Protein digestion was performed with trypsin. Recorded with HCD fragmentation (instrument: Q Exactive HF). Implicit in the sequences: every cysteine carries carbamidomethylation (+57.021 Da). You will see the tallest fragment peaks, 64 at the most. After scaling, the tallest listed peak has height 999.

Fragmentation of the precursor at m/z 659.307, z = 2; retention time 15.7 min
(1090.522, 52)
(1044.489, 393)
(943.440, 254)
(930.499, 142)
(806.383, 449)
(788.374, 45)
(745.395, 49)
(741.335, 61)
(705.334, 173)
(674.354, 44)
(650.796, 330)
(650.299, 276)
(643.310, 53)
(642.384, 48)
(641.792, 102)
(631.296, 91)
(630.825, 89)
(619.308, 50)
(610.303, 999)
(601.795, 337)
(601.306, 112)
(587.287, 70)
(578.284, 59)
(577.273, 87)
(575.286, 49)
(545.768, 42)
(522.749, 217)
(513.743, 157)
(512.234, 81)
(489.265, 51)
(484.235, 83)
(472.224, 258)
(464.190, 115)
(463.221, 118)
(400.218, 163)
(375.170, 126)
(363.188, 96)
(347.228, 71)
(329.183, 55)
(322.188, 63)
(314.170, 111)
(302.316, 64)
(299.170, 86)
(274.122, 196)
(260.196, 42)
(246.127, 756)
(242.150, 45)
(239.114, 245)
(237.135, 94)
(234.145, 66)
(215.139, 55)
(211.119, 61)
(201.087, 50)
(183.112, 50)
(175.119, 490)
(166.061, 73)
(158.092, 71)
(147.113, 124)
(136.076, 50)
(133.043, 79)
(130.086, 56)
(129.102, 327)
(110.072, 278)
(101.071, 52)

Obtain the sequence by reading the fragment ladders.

Since the precursor at m/z 659.307 has charge 2+, its neutral mass is 1316.599 Da.

y series | from C-terminus | start H2O + H+ (19.018):
y1 175.119: +156.101 = R
y3 464.190: +289.071 = possibly C(+57.02) + E
y4 577.273: +113.083 = L/I
y5 705.334: +128.061 = Q
y6 806.383: +101.049 = T
y7 943.440: +137.057 = H
y8 1044.489: +101.049 = T
From the last y ion up to MH+: 273.12 = possibly C(+57.02) + L/I, or S + W

Beginning at a proton (1.007), read the b ions from the N-terminus:
b2 274.122: +273.115 = possibly C(+57.02) + L/I, or S + W
b3 375.170: +101.048 = T
b4 512.234: +137.064 = H
b6 741.335: +229.101 = possibly Q + T

These steps get as far as [273.115 Da]THTQL[289.071 Da]R, leaving the gaps open. L = Leu or Ile.

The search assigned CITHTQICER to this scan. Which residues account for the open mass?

C(cam)I weighs 273.115, for the gap of 273.115.
C(cam)E weighs 289.073, for the gap of 289.071.
Total: 1316.597 Da calculated, 1316.599 Da from the precursor.

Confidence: 0.99
Peak assignments: 175.12 -> y1 +R, 464.19 -> y3 +CE, 577.27 -> y4 +I, 705.33 -> y5 +Q, 806.38 -> y6 +T, 943.44 -> y7 +H, 472.22 -> y7^2, 1044.49 -> y8 +T, 522.75 -> y8^2, 274.12 -> b2 +CI, 375.17 -> b3 +T, 512.23 -> b4 +H, 741.34 -> b6 +TQ, 158.09 -> y1-17, 788.37 -> y6-18, 463.22 -> y7-18^2, 513.74 -> y8-18^2, 133.04 -> a1, 246.13 -> a2, 484.24 -> a4, 650.30 -> parent-18^2, 650.80 -> parent-17^2, 211.12 -> int. TH-28, 215.14 -> int. IT, 239.11 -> int. TH, 242.15 -> int. QI, 101.07 -> immonium Q, 110.07 -> immonium H